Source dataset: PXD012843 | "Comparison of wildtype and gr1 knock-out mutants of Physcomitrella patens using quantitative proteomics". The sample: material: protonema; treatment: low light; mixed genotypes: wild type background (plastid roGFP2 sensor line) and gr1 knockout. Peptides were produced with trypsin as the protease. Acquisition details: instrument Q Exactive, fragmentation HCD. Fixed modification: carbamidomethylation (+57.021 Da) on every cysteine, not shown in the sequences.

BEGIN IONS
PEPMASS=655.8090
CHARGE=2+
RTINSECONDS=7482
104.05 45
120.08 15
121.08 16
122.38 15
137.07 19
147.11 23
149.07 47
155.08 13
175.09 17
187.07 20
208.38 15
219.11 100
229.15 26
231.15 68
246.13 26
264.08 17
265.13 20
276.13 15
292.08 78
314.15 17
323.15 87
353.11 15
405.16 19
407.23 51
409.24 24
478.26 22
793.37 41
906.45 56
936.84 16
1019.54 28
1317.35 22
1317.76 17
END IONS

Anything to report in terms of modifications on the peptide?
No, there is none to report.

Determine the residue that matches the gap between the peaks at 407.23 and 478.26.
The gap amounts to 71.03; the matching residue is alanine (A) at residue mass 71.04.

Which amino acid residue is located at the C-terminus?
It is lysine (K).

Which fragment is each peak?
147.11 -> y1 +K | 407.23 -> y3 +PY | 478.26 -> y4 +A | 793.37 -> y7 +GEE | 906.45 -> y8 +L | 1019.54 -> y9 +I | 292.08 -> b2 +MC | 405.16 -> b3 +I | 264.08 -> a2 | 104.05 -> immonium M

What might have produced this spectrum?
MCILGEEAPYK (0.99)